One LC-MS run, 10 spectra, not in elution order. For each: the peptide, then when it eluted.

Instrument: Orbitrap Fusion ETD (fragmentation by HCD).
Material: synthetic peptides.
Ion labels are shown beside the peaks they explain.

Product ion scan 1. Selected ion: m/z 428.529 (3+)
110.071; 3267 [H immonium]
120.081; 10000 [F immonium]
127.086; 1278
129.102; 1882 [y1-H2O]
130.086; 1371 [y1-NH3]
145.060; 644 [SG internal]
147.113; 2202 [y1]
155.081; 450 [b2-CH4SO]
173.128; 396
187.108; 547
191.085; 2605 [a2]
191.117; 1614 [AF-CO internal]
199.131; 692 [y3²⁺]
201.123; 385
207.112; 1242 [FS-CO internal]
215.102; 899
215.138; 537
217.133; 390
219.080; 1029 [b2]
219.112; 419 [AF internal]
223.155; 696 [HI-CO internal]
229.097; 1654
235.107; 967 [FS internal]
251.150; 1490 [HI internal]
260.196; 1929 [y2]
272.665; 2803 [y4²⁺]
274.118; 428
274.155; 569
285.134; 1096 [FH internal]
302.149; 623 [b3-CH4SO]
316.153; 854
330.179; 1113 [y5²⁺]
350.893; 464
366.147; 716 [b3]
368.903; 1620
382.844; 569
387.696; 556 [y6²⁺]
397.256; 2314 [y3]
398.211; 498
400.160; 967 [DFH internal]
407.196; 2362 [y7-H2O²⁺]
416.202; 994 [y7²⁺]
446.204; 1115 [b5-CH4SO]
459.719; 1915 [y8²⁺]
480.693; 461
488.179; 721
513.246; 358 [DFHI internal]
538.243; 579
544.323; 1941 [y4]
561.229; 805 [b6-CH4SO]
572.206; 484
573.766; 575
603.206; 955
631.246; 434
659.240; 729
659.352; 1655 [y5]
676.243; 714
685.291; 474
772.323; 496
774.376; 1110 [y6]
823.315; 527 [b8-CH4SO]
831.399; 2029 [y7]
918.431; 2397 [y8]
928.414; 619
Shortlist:
1. M[Oxidation]AFSGDDFHIK	99%
RT (min): 29.5

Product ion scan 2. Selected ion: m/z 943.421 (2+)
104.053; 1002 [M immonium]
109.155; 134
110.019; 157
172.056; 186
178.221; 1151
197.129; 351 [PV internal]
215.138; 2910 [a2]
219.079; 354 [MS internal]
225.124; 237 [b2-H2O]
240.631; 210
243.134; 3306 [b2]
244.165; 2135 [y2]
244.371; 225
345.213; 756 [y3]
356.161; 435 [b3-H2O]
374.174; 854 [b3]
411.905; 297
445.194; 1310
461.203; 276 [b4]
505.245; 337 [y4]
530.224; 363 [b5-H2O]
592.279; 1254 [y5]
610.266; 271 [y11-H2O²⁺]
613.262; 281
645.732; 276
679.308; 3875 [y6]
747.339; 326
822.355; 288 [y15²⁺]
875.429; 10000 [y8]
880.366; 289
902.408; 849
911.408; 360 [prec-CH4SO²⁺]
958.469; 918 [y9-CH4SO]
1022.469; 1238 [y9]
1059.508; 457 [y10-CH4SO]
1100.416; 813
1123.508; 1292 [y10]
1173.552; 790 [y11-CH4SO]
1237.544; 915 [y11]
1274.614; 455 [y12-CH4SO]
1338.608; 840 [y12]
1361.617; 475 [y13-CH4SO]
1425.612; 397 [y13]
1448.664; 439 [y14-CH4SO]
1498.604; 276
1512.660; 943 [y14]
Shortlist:
1. EIMSSTNTM[Oxidation]PVSSC[Carbamidomethyl]TPK	99%
RT (min): 23.1

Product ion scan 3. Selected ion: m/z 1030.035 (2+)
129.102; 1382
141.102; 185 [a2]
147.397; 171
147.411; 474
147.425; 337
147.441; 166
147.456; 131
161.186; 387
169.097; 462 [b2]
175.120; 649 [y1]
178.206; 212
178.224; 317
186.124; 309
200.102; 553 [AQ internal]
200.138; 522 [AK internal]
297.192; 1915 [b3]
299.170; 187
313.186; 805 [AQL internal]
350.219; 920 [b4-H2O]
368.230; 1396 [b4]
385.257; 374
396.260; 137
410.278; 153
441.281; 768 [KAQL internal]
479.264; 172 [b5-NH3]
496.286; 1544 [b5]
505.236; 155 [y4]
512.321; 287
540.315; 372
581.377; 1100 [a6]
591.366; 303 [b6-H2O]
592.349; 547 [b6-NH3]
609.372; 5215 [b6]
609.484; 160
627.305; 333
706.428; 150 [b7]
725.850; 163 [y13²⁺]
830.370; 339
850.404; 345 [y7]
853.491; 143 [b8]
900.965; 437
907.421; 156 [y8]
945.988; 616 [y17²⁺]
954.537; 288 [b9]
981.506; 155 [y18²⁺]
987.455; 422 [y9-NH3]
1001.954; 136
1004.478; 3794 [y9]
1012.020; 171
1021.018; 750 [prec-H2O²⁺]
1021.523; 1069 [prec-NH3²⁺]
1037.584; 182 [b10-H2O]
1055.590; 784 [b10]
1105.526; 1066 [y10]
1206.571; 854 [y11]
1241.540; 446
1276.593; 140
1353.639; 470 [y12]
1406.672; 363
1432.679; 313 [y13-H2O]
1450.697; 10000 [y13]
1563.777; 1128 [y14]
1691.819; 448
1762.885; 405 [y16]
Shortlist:
1. PAKAQLPFTTPGPFTTNDR	99%
RT (min): 38.2

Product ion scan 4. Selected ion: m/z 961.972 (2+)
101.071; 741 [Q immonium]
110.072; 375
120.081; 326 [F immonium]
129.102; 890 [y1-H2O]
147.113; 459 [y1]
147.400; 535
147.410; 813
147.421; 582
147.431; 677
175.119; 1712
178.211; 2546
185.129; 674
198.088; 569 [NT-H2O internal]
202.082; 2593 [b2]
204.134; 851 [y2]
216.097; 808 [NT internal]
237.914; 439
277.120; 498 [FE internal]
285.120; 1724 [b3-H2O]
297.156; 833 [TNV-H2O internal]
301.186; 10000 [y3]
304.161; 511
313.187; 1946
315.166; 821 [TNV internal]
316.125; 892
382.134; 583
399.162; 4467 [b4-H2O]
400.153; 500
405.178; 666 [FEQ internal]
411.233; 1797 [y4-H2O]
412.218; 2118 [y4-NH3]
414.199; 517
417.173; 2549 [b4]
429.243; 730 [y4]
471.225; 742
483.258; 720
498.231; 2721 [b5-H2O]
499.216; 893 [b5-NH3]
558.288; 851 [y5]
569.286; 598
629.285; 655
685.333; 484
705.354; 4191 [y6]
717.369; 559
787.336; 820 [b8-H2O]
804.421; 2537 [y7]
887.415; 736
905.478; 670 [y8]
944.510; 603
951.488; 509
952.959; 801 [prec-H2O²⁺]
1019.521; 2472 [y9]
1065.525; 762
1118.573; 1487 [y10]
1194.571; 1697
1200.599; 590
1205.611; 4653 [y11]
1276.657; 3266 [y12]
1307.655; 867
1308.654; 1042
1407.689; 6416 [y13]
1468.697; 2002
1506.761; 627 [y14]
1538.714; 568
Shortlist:
1. SNTNVMASVNTVFEQPGK	99%
RT (min): 40.1

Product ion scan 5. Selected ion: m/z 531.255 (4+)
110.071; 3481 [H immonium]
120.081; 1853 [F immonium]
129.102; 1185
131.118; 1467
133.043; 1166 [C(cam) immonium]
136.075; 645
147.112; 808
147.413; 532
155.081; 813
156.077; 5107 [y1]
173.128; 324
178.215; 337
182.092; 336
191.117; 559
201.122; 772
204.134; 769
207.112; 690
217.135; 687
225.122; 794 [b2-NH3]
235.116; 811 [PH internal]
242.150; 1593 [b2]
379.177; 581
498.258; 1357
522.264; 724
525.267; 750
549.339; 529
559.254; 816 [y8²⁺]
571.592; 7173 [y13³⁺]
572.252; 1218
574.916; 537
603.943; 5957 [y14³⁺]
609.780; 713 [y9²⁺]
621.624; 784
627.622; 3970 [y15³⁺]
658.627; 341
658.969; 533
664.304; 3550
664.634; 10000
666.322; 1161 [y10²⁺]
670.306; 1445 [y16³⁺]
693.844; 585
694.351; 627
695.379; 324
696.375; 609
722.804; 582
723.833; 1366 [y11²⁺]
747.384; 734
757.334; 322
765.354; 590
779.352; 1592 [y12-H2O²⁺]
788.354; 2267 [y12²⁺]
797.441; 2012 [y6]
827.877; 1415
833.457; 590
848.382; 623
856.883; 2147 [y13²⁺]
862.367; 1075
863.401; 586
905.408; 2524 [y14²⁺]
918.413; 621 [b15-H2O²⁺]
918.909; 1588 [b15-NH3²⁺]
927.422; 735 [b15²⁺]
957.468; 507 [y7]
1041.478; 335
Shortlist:
1. IQAPHEDLTC[Carbamidomethyl]C[Carbamidomethyl]PQRFLH	99%
RT (min): 31.3

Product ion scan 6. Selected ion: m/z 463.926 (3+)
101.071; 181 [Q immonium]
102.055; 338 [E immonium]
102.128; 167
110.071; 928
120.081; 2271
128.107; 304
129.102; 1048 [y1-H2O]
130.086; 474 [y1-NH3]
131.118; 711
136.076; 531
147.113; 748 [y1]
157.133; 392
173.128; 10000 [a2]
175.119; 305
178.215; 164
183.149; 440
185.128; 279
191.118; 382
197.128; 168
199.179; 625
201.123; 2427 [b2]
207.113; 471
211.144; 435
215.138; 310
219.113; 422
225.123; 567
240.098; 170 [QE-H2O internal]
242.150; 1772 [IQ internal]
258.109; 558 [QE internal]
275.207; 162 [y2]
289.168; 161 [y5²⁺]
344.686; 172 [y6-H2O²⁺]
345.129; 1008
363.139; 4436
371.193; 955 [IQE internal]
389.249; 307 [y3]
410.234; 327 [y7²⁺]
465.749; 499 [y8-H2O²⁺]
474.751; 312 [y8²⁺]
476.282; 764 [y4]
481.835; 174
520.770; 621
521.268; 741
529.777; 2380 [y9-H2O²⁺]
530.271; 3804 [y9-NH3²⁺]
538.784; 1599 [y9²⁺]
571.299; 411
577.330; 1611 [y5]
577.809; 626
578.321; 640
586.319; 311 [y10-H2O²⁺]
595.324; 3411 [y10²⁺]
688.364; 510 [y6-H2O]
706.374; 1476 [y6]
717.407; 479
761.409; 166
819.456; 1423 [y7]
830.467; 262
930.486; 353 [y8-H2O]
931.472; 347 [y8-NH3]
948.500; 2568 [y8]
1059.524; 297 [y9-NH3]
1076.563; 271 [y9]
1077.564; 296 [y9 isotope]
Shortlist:
1. SLIQELETSNKK	99%
RT (min): 32.7

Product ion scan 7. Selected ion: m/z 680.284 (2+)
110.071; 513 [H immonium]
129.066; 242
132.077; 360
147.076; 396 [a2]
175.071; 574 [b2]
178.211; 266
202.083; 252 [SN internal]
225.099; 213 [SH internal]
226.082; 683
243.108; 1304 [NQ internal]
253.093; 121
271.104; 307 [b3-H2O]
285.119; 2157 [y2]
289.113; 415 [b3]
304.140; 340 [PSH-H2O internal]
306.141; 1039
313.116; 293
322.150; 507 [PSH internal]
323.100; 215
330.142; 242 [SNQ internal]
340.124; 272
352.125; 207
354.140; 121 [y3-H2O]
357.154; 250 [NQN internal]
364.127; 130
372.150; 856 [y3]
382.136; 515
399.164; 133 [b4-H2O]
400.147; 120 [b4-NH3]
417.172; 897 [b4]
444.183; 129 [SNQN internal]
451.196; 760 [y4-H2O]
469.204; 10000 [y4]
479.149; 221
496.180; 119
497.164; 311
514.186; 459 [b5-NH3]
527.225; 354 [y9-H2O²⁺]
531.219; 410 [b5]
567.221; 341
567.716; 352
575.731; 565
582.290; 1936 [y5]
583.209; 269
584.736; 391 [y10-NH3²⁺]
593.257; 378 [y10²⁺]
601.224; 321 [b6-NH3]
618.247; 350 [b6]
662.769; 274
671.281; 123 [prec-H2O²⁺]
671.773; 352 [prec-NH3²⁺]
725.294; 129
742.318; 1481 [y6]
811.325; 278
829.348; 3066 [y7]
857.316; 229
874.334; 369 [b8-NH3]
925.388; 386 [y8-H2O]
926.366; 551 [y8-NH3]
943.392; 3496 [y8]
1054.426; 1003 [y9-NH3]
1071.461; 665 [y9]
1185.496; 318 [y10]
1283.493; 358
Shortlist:
1. SSNQNSC[Carbamidomethyl]LPSHE	99%
RT (min): 15.1

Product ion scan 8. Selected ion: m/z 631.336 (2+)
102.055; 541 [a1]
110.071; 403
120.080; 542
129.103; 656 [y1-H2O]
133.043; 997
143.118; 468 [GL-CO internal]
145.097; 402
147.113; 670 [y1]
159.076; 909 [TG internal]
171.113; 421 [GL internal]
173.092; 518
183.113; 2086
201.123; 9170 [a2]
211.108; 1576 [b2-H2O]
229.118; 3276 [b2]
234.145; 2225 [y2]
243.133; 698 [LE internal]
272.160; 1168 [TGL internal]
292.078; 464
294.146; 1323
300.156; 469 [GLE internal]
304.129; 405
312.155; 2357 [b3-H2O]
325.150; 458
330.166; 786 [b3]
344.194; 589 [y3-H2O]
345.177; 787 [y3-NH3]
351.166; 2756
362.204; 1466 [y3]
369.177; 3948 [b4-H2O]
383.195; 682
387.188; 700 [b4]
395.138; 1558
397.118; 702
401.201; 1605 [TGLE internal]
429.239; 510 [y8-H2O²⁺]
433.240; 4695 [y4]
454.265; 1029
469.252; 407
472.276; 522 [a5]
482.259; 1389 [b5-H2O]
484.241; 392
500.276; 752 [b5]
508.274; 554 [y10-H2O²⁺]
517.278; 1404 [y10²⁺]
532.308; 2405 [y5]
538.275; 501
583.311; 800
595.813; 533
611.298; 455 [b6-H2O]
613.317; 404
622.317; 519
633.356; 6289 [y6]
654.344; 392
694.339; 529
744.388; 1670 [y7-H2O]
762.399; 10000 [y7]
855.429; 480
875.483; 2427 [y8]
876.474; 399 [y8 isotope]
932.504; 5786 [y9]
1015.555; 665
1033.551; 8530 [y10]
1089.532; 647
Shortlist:
1. EVTGLETVAQSK	99%
RT (min): 26.3

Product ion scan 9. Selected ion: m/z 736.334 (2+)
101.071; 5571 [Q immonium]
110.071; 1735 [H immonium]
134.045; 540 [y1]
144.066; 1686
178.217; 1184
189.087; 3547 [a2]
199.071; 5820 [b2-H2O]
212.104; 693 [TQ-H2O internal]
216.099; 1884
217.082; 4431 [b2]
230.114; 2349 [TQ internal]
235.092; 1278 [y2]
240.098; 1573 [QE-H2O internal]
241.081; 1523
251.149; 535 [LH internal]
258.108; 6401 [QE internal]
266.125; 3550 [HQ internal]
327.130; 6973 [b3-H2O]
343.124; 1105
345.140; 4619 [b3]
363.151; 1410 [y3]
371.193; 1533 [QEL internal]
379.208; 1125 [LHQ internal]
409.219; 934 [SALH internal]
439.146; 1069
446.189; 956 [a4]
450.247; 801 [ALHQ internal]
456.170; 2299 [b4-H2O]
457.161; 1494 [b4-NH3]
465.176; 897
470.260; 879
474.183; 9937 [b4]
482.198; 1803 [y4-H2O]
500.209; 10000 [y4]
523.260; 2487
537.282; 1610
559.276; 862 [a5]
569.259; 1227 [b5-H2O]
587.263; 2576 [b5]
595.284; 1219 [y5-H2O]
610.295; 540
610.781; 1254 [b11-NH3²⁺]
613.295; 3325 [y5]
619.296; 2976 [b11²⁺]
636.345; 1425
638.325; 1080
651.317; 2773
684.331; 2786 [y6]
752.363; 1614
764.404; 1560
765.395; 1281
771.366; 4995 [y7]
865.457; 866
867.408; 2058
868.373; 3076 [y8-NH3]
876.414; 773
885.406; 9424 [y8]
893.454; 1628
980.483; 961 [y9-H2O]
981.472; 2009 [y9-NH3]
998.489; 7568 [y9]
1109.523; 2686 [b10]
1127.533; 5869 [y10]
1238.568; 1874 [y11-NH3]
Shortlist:
1. DTQELNSALHQTD	90%
RT (min): 26.2

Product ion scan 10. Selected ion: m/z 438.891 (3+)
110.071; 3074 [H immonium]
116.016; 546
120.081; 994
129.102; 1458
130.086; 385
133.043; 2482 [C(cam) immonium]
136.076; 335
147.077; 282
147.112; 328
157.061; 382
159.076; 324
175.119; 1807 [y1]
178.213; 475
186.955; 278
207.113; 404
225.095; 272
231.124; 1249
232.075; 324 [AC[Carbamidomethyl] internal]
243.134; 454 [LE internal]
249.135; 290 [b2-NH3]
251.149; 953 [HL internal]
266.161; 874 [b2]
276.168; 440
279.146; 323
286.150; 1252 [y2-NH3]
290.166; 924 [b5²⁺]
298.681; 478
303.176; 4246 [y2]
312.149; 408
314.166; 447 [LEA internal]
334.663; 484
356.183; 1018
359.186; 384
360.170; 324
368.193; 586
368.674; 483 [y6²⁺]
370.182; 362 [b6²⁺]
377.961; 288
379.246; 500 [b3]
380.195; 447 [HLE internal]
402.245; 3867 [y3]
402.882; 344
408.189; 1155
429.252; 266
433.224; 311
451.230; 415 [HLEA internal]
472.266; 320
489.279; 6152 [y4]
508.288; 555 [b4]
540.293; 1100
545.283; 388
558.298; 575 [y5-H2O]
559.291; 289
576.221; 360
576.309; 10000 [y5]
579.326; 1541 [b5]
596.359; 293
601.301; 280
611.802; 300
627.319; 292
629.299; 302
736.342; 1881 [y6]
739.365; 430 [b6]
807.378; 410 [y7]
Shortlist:
1. KHLEAC[Carbamidomethyl]SSVQR	99%
RT (min): 9.7